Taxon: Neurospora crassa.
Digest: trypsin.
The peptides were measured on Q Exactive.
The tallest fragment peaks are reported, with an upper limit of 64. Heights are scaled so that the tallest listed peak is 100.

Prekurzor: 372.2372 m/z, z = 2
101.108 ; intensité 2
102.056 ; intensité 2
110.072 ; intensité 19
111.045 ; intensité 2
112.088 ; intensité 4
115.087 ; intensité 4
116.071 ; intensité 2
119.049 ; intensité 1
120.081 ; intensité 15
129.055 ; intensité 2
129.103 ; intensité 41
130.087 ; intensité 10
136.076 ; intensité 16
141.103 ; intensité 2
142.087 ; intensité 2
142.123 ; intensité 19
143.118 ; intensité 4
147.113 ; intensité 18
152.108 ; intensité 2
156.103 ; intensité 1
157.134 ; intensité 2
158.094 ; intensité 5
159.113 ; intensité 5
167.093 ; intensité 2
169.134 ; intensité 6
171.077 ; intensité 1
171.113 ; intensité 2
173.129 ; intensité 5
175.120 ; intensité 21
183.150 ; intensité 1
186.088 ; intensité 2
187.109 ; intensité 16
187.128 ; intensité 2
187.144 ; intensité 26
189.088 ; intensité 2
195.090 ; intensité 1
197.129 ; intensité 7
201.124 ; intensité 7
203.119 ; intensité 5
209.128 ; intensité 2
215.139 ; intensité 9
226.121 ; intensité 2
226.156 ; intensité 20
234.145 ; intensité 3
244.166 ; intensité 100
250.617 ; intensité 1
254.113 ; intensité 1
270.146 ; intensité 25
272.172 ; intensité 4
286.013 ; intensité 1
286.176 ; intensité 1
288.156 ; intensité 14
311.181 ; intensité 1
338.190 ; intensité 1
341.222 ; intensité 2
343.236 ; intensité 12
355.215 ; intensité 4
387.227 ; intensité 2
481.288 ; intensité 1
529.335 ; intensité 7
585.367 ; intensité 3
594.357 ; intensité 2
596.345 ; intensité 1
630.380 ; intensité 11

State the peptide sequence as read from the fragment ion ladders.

The precursor's neutral mass is 742.460 Da, given m/z 372.2372 and charge 2+.

y ladder, starting at 19.018 for water plus a proton, read from the C-terminus:
y1 147.113: +128.095 = K
y2 244.166: +97.053 = P
y3 343.236: +99.070 = V
y? 529.335: +186.099 = a gap that fits W, or S + V (order open)
y? 630.380: +101.045 = T
Gap from the last y ion to MH+: 113.09 = L/I

Result: LT[gap 186.099]VPK, incomplete where a mass is shown. I and L are not distinguished.

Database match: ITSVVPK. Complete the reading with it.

186.099 Da is SV, whose residues add up to 186.100.
The peptide's calculated mass is 742.459 Da.

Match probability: 95%
Peak identities:
- 101.108: Imm-K
- 129.103: y(1)-H2O
- 130.087: y(1)-NH3
- 147.113: y(1)
- 187.144: a(2)
- 197.129: b(2)-H2O
- 215.139: b(2)
- 226.156: y(2)-H2O
- 244.166: y(2)
- 270.146: int(TSV-H2O)
- 286.176: int(SVV)
- 288.156: int(TSV)
- 343.236: y(3)
- 387.227: int(TSVV)
- 529.335: y(5)
- 630.380: y(6)